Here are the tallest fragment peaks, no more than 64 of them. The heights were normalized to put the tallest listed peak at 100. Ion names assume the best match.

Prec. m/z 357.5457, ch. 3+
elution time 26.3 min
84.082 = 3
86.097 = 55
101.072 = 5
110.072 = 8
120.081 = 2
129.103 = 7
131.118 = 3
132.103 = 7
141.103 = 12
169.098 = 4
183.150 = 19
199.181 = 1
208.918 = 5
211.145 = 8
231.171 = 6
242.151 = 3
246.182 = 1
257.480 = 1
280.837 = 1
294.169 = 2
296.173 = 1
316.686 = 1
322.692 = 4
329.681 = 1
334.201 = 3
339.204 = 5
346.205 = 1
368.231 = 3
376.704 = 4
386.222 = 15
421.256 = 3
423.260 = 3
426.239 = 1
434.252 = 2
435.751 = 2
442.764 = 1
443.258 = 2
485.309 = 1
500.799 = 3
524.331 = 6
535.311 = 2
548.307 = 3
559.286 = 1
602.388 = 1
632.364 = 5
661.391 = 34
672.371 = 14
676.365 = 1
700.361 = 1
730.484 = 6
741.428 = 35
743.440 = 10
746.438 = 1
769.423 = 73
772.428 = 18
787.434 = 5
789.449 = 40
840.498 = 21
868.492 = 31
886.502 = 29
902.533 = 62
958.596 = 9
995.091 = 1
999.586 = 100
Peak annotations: 132.103 [y1], 231.171 [y2], 368.231 [y3], 524.331 [y4], 661.391 [y5], 789.449 [y6], 902.533 [y7], 999.586 [y8], 169.098 [b2], 772.428 [y6-NH3], 443.258 [y7-NH3 2+], 141.103 [a2], 183.150 [internal PL-CO], 211.145 [internal PL], 242.151 [internal LQ], 294.169 [internal HR], 339.204 [internal PLQ], 535.311 [internal LQHR], 559.286 [internal QHRH], 632.364 [internal PLQHR], 769.423 [internal PLQHRH], 86.097 [imm L/I], 101.072 [imm Q], 110.072 [imm H]
Top candidate: APLQHRHVL
P(correct): 0.99
Other candidates: n/a
Modified residues: none
Chemical formula: C48H79N17O11
Intensity explained: 66%
Bond coverage: 8 of 8
From protein: Midnolin (MIDN, Q504T8)
Protein's organism: Homo sapiens
Precursor neutral mass: 1069.615 Da
Stretches of unproven order: none

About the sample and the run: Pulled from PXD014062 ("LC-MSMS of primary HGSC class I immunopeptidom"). Organism of origin: Homo sapiens. The sample: material: ovarian tumor tissue; clinical group: high-grade serous ovarian carcinoma; extract: MHC class I immunoprecipitated peptides (W6/32). No digest: the peptides were measured without adding a protease. MS instrument: Q Exactive HF.